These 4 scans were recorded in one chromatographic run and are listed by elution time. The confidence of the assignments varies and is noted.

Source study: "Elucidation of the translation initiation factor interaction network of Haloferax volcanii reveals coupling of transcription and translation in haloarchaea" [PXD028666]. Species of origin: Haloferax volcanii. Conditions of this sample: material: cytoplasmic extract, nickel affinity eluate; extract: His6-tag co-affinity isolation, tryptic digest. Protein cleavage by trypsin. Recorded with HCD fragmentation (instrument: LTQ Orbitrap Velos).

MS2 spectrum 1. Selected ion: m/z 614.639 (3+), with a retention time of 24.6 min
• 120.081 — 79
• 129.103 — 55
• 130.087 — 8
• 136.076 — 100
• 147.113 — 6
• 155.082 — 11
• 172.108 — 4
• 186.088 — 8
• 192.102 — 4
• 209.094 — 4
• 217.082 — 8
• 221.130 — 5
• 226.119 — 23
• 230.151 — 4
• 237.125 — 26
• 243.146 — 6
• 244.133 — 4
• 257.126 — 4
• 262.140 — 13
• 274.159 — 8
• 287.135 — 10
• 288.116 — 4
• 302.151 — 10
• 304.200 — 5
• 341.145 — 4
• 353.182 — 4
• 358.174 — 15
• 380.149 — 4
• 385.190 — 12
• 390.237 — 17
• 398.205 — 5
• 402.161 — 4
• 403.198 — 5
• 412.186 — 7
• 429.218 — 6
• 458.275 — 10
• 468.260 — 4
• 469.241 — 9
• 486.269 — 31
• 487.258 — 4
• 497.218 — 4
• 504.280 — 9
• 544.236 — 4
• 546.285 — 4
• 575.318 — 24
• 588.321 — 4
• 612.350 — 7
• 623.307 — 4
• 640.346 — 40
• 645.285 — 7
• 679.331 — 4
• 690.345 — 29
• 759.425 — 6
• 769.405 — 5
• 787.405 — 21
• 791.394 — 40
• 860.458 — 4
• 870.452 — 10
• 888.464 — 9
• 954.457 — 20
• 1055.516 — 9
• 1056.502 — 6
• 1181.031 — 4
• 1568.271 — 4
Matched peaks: 147.113 is y(1) +K | 262.140 is y(2) +N[+0.9840] | 390.237 is y(3) +K | 504.280 is y(4) +N | 575.318 is y(5) +A | 690.345 is y(6) +D | 791.394 is y(7) +T | 954.457 is y(8) +Y | 230.151 is b(2) +KT | 486.269 is b(5) +GQA | 640.346 is b(7) +PG | 888.464 is b(9) +FT | 129.103 is y(1)-H2O | 130.087 is y(1)-NH3 | 487.258 is y(4)-NH3 | 244.133 is y(4)-NH3^2 | 398.205 is b(4)-NH3 | 468.260 is b(5)-H2O | 469.241 is b(5)-NH3 | 769.405 is b(8)-H2O | 870.452 is b(9)-H2O | 458.275 is a(5) | 612.350 is a(7) | 860.458 is a(9) | 155.082 is internal-PG | 186.088 is internal-GQ | 217.082 is internal-TD | 226.119 is internal-APG | 243.146 is internal-NK | 257.126 is internal-GQA | 287.135 is internal-TGQ | 288.116 is internal-TDA | 302.151 is internal-PGF | 358.174 is internal-NKN[+0.9840] | 380.149 is internal-YTD | 402.161 is internal-TDAN | 403.198 is internal-PGFT | 412.186 is internal-FTY | 429.218 is internal-DANK | 120.081 is immonium F | 136.076 is immonium Y
Sequence: KTGQAPGFTYTDANKN[+0.9840]K
Est. probability: 80%
Lower-ranked matches: other, 20%

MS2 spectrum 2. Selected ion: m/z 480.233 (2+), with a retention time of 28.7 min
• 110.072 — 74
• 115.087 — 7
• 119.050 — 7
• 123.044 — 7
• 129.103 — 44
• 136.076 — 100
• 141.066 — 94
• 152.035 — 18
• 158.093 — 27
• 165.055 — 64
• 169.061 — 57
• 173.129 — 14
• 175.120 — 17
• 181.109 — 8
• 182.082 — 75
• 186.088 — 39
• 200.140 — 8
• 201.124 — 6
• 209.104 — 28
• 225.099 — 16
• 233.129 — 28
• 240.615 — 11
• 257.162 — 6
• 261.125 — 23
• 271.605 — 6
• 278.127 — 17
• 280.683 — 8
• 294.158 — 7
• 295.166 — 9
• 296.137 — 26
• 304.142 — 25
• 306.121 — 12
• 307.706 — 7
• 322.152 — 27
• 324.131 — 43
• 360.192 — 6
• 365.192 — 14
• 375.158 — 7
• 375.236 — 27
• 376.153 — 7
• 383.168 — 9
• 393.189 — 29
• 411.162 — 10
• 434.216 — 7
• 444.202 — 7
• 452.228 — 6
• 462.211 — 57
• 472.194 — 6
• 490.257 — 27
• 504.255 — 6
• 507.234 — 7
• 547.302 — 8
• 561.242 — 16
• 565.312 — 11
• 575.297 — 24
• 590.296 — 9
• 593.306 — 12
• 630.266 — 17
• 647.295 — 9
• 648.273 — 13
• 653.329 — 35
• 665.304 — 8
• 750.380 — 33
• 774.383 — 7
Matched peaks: 182.082 is y(1) +Y | 295.166 is y(2) +L | 590.296 is y(5) +HAS | 774.383 is y(7) +PS | 186.088 is b(2) +AN | 507.234 is b(5) +PSH | 665.304 is b(7) +AS | 169.061 is b(2)-NH3 | 561.242 is b(6)-NH3 | 647.295 is b(7)-H2O | 648.273 is b(7)-NH3 | 158.093 is a(2) | 278.127 is internal-SHA-H2O | 296.137 is internal-SHA | 304.142 is internal-PSH-H2O | 322.152 is internal-PSH | 383.168 is internal-SHAS | 393.189 is internal-PSHA | 593.306 is internal-PSHASL | 110.072 is immonium H | 136.076 is immonium Y
Sequence: ANPSHASLY
Est. probability: 99%
Theoretical neutral mass: 958.4508 Da

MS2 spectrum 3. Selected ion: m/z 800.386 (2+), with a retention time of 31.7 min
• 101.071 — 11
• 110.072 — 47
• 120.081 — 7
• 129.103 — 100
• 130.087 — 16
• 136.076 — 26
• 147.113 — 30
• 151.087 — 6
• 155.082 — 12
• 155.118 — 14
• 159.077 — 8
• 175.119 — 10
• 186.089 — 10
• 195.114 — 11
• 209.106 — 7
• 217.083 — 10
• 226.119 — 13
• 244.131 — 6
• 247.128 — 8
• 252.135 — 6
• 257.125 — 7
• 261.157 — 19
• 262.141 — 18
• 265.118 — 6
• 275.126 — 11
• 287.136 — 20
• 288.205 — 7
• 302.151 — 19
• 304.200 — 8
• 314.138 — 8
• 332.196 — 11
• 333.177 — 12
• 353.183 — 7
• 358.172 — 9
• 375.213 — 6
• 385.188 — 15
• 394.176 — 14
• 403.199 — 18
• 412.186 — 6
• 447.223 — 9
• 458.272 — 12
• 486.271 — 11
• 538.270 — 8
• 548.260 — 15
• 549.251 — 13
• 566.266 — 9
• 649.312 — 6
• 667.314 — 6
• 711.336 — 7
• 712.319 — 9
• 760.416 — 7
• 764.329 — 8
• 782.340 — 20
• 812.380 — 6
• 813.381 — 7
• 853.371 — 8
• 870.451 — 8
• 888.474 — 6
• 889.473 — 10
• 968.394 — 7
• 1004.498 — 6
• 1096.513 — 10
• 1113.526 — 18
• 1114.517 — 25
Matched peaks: 147.113 is y(1) +K | 262.141 is y(2) +N[+0.9840] | 333.177 is y(3) +A | 549.251 is y(5) +TD | 712.319 is y(6) +Y | 813.381 is y(7) +T | 1114.517 is y(10) +PGF | 486.271 is b(5) | 888.474 is b(9) | 129.103 is y(1)-H2O | 130.087 is y(1)-NH3 | 244.131 is y(2)-H2O | 1096.513 is y(10)-H2O | 870.451 is b(9)-H2O | 458.272 is a(5) | 226.119 is internal-APG | 257.125 is internal-GQA | 287.136 is internal-TGQ | 302.151 is internal-PGF | 358.172 is internal-TGQA | 394.176 is internal-FTY-H2O | 403.199 is internal-PGFT | 412.186 is internal-FTY | 566.266 is internal-PGFTY | 667.314 is internal-PGFTYT | 101.071 is immonium Q | 120.081 is immonium F | 136.076 is immonium Y
Sequence: KTGQAPGFTYTDAN[+0.9840]K
Est. probability: 65%
Lower-ranked matches: other, 35%

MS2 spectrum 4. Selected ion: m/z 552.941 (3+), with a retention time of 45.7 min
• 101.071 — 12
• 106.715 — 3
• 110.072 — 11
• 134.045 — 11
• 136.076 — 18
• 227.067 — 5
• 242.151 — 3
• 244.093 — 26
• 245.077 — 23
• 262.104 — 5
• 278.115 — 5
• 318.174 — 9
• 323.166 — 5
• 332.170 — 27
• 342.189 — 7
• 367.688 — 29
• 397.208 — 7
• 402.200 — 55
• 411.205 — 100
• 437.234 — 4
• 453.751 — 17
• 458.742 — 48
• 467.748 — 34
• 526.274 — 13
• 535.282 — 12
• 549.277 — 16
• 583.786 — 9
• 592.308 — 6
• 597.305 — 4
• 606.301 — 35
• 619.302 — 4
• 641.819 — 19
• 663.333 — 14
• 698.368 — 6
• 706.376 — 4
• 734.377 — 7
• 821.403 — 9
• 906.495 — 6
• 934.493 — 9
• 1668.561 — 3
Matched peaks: 134.045 is y(1) +D | 262.104 is y(2) +Q | 342.189 is b(3) +RAN | 526.274 is b(5) +PS | 663.333 is b(6) +H | 332.170 is b(6)^2 | 734.377 is b(7) +A | 367.688 is b(7)^2 | 821.403 is b(8) +S | 411.205 is b(8)^2 | 934.493 is b(9) +L | 467.748 is b(9)^2 | 549.277 is b(10)^2 +Y | 606.301 is b(11)^2 +N | 641.819 is b(12)^2 +A | 698.368 is b(13)^2 +L | 244.093 is y(2)-H2O | 245.077 is y(2)-NH3 | 323.166 is b(6)-H2O^2 | 402.200 is b(8)-H2O^2 | 458.742 is b(9)-H2O^2 | 706.376 is a(7) | 906.495 is a(9) | 242.151 is internal-LQ | 278.115 is internal-YN | 101.071 is immonium Q | 110.072 is immonium H | 136.076 is immonium Y
Sequence: RANPSHASLYNALQD
Est. probability: 99%
Theoretical neutral mass: 1655.8016 Da